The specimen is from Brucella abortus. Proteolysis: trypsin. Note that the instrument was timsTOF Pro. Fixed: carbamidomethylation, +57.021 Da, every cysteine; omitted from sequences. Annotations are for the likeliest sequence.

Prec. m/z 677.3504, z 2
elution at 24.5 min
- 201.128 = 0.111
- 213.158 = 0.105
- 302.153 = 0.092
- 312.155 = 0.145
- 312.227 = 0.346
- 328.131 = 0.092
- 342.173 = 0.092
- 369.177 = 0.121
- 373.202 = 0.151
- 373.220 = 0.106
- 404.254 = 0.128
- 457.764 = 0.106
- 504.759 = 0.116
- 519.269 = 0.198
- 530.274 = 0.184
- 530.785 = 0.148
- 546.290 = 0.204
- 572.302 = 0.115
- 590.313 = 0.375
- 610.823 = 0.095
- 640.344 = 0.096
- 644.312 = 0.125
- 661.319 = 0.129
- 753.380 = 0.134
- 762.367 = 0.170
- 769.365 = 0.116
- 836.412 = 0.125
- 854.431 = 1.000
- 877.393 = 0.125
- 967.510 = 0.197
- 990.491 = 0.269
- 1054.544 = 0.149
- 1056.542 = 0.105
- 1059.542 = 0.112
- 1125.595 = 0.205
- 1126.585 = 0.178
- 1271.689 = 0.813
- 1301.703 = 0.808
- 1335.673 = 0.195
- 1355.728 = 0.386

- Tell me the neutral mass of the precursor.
  The m/z less the proton mass (1.00728), all multiplied by 2, is 1352.686 Da.

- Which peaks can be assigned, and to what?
  404.254	y(4)
519.269	y(5)
590.313	y(6)
753.380	y(7)
854.431	y(8)
967.510	y(9)
1054.544	y(10)
1125.595	y(11)
572.302	y(6)-H2O
836.412	y(8)-H2O
369.177	b(4)-H2O

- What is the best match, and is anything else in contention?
    VEASITYADGTVK [99%]

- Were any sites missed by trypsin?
  None.

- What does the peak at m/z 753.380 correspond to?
  The peak at m/z 753.380 comes from y(7), that is, the last 7 residues (YADGTVK), charge 1+.

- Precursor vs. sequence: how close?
  Compared with the calculated m/z (677.3485), the error amounts to +2.9 ppm.

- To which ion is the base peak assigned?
  Peak at m/z 854.431, assigned y(8): the last 8 residues (TYADGTVK), charge 1+.